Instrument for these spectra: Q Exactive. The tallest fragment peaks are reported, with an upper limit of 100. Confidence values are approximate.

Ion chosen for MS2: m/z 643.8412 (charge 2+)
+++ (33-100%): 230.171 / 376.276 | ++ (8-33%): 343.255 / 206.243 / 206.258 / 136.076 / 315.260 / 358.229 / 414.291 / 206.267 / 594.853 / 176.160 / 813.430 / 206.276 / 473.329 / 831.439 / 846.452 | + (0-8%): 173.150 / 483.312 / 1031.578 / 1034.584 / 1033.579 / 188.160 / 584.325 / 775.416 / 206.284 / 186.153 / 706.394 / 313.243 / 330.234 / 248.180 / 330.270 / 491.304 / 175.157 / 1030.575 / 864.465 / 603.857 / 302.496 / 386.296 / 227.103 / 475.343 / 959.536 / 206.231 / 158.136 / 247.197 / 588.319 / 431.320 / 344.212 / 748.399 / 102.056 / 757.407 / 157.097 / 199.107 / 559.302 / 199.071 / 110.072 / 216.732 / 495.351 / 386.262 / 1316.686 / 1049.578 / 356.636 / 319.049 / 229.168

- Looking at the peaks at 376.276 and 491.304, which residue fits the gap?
  The residue mass of aspartate (D) is 115.027, which matches the gap of 115.028.

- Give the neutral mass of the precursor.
  With 1.00728 as the proton mass, (m/z − 1.00728) × 2 = 1285.668 Da.

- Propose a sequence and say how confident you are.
  [+229.1629]-LAS[+79.9663]TNDK[+229.1629] (0.98)

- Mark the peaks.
  376.276 (y1); 491.304 (y2); 706.394 (y4); 343.255 (b1); 414.291 (b2); 588.319 (y3-NH3); 775.416 (y5-H3PO4); 846.452 (y6-H3PO4); 483.312 (b3-H3PO4); 813.430 (b6-H3PO4); 315.260 (a1); 386.296 (a2); 594.853 (p-H3PO4(2+)); 230.171 (whole tag)

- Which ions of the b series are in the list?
  b1 and b2.

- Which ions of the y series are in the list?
  y1, y2 and y4.